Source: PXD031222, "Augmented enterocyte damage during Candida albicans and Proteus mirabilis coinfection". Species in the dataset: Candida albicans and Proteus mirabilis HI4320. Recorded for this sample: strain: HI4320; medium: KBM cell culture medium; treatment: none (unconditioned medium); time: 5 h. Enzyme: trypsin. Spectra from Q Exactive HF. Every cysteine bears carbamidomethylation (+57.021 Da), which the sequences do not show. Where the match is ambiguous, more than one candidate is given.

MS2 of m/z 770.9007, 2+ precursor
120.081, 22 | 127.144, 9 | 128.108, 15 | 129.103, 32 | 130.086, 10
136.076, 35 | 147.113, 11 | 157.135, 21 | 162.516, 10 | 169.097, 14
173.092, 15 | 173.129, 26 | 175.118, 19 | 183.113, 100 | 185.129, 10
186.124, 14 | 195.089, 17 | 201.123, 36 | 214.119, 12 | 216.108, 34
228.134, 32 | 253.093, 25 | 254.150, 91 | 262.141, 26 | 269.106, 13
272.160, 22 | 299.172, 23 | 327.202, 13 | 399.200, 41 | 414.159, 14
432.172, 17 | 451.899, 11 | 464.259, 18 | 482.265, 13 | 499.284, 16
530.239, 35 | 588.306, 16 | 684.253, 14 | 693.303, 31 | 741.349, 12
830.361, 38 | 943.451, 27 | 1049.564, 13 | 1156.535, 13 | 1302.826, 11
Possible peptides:
* VTALNVIHYMHDK - 99%
Mods: none; Molecular formula: C69H109N19O19S; Monoisotopic mass: 1539.7868 Da; Precursor error: +0.0 ppm; Share of listed intensity explained: 78%; Cleavages seen: 11 of 12; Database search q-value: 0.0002; Source protein: Formate acetyltransferase (pflB, B4EV98); Location: 492-504; Species: Proteus mirabilis; Measured neutral mass: 1539.787 Da; Termini: one end was not made by the enzyme
Peak annotations:
120.081, 22 n/a | 127.144, 9 n/a | 128.108, 15 n/a | 129.103, 32 y1-H2O | 130.086, 10 y1-NH3
136.076, 35 immonium Y | 147.113, 11 y1 | 157.135, 21 internal AL-CO | 162.516, 10 n/a | 169.097, 14 n/a
173.092, 15 internal TA | 173.129, 26 a2 | 175.118, 19 n/a | 183.113, 100 b2-H2O | 185.129, 10 internal AL
186.124, 14 internal NV-CO | 195.089, 17 n/a | 201.123, 36 b2 | 214.119, 12 internal NV | 216.108, 34 n/a
228.134, 32 internal LN | 253.093, 25 internal HD | 254.150, 91 b3-H2O | 262.141, 26 y2 | 269.106, 13 internal MH
272.160, 22 b3 | 299.172, 23 internal ALN | 327.202, 13 internal LNV | 399.200, 41 y3 | 414.159, 14 n/a
432.172, 17 internal HYM | 451.899, 11 n/a | 464.259, 18 internal NVIH | 482.265, 13 b5-NH3 | 499.284, 16 b5
530.239, 35 y4 | 588.306, 16 n/a | 684.253, 14 n/a | 693.303, 31 y5 | 741.349, 12 n/a
830.361, 38 y6 | 943.451, 27 y7 | 1049.564, 13 n/a | 1156.535, 13 y9 | 1302.826, 11 n/a